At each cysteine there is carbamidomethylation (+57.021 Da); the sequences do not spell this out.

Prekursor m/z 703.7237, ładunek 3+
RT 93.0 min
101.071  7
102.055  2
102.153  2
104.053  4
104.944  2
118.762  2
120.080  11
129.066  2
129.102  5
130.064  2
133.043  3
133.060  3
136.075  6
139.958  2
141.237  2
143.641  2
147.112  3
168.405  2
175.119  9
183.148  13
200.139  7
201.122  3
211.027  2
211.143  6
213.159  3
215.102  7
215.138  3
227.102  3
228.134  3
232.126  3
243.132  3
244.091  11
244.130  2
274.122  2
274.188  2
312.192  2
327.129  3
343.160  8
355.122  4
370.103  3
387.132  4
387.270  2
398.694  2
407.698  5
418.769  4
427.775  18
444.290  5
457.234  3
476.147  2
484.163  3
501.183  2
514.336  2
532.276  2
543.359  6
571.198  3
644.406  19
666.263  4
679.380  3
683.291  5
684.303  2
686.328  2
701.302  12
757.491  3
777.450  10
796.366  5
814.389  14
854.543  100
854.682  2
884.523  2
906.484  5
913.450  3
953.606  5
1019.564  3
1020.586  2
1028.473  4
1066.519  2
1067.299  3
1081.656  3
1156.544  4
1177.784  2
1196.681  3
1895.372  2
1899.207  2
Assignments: 175.119: y1, 274.188: y2, 387.270: y3, 444.290: y4, 543.359: y5, 644.406: y6, 757.491: y7, 854.543: y8, 427.775: y8++, 953.606: y9, 1081.656: y10, 1196.681: y11, 701.302: b7, 814.389: b8, 913.450: b9, 1028.473: b10, 1156.544: b11, 418.769: y8-H2O++, 355.122: b4-NH3, 484.163: b5-NH3, 571.198: b6-NH3, 683.291: b7-H2O, 101.071: a1, 183.148: PI-CO internal, 200.139: QV-CO internal, 201.122: SL internal, 211.143: PI internal, 213.159: IV internal, 215.102: VD internal, 215.138: IT internal, 228.134: QV internal, 244.091: DQ internal, 312.192: PIT internal, 343.160: VDQ internal, 102.055: immonium E
Match: QGDAESLIVDQVPITVGLVR
Posterior probability: 99%
Mods: none
Calculated monoisotopic mass: 2108.1477 Da
Mass error: +0.7 ppm
Matched intensity: 68%
Order taken from the database: Q1-L7

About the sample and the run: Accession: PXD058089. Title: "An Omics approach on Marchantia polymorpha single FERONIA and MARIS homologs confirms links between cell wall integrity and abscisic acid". Sample from Marchantia polymorpha. Conditions of this sample: run type: fraction series; material: thallus with rhizoids; pooled conditions: Tak-1, Tak-2, Mpfer-1, Mpmri-1; extract: strong cation exchange fractionation; fraction: SCX fraction 6. The digesting enzyme was trypsin. Spectra were acquired by HCD fragmentation; the instrument was Q Exactive Plus.